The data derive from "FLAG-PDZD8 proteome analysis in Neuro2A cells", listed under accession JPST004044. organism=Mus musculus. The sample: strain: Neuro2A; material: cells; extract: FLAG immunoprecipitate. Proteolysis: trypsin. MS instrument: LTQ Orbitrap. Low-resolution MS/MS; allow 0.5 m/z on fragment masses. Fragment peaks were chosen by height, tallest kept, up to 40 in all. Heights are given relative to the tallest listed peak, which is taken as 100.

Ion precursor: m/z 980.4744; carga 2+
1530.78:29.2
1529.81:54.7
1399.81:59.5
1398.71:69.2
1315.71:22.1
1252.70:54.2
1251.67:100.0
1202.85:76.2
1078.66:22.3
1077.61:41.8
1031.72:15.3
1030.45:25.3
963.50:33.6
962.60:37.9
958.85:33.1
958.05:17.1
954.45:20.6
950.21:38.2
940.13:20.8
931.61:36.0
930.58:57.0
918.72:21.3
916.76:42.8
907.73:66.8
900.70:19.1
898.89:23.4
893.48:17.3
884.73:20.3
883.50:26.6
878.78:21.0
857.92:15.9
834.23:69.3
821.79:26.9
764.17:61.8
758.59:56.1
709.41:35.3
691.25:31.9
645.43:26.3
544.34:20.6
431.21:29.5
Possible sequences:
1. GFNDKFC(pam)FGDITIHFK (confidence 90%)
Chemical formula: C92H130N22O24S
Mass error: -0.3 ppm
Taxon: Mus musculus
Peak identities:
m/z 431.21: y3
m/z 544.34: y4 or b5-18
m/z 645.43: y5
m/z 709.41: b6
m/z 758.59: y6
m/z 764.17: y12^2+
m/z 821.79: y13^2+
m/z 834.23: b14^2+
m/z 878.78: y14^2+
m/z 883.50: b7
m/z 907.73: b15^2+
m/z 930.58: y8
m/z 931.61: y8 isotope
m/z 1030.45: b8
m/z 1077.61: y9
m/z 1078.66: y9 isotope
m/z 1251.67: y10
m/z 1252.70: y10 isotope
m/z 1315.71: b11
m/z 1398.71: y11
m/z 1399.81: y11 isotope
m/z 1529.81: b13
m/z 1530.78: b13 isotope